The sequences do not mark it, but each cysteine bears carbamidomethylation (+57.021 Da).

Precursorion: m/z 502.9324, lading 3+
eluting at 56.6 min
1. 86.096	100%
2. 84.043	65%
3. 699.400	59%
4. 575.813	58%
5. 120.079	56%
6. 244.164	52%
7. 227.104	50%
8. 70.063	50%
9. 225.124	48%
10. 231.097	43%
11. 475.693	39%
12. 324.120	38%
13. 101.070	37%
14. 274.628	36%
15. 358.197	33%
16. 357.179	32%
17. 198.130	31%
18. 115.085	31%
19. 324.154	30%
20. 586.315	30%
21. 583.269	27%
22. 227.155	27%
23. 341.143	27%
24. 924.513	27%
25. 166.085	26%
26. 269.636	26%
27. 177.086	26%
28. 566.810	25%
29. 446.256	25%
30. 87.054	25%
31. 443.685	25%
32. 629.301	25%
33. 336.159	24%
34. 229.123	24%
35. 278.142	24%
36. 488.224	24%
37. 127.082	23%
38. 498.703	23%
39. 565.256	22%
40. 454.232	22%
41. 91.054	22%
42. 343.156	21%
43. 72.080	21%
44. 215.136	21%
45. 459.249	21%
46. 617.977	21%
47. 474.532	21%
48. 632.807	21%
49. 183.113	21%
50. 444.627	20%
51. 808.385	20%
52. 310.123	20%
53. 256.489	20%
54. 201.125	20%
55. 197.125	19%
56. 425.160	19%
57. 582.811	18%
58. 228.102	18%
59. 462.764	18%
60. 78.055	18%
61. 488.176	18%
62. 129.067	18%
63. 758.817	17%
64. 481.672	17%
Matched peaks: y2 244.164, y5 586.315, y6 699.400, y8 924.513, y8++ 462.764, y10++ 575.813, b3 357.179, b4 454.232, b5 583.269, b7 808.385, y10-H2O++ 566.810, b2-H2O 225.124, b5-H2O 565.256, a2 215.136, internal PEP 324.154, internal NPE 341.143, imm(P) 70.063, imm(E-H2O) 84.043, imm(L/I) 86.096, imm(N) 87.054, imm(Q) 101.070
Peptide call: EINPEPQLDINPK
Match confidence: 99%
Precursor mass error: +1.9 ppm
Intensity explained: 42%
Neutral mass: 1505.775 Da

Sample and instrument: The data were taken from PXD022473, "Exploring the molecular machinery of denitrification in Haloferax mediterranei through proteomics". The sample material stems from Haloferax mediterranei ATCC 33500. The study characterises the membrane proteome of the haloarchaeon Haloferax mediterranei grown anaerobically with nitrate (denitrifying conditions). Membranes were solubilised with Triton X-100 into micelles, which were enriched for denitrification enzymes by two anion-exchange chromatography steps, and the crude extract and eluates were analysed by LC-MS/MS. Experimental condition: strain: R-4 (ATCC 33500); material: membrane fraction (detergent micelles); genotype: wild type; treatment: anaerobic with 50 mM nitrate (denitrifying); time: 6 days anaerobic incubation; medium: 20% salt water with 0.5% yeast extract; extract: Triton X-100 solubilised membrane proteins; method: reversed-phase peptide LC, positive ESI QTOF, Auto MS/MS. The digest was prepared with trypsin. Fragmentation: CID.